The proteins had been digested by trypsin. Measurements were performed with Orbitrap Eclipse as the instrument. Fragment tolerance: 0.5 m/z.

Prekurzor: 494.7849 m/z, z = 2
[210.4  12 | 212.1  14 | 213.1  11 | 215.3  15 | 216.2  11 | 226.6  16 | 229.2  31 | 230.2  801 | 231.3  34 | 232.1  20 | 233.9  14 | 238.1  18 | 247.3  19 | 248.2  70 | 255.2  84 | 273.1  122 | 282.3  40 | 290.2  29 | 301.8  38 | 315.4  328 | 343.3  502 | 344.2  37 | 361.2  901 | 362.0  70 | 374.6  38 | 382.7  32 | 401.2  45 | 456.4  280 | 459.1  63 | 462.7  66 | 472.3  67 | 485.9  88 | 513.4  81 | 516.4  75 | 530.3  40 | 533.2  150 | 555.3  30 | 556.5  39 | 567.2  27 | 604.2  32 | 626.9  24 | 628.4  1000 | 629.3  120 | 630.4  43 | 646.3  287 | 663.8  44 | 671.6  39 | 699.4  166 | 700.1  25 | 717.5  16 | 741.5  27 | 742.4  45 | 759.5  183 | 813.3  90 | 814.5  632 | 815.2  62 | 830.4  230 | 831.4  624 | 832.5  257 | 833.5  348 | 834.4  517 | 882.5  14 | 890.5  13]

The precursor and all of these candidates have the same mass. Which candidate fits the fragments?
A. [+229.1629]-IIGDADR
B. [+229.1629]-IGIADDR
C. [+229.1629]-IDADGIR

Answer: A ([+229.1629]-IIGDADR).

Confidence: confident
Identified fragments: y2+ = 290.2, y3+ = 361.2, y5+ = 533.2, y6+ = 646.3, b1+ = 343.3, b2+ = 456.4, b3+ = 513.4, b4+ = 628.4, b5+ = 699.4, b6+ = 814.5, y2-NH3+ = 273.1, y4-NH3+ = 459.1, a1+ = 315.4, precursor-H2O++ = 485.9, y3+ 13C = 362.0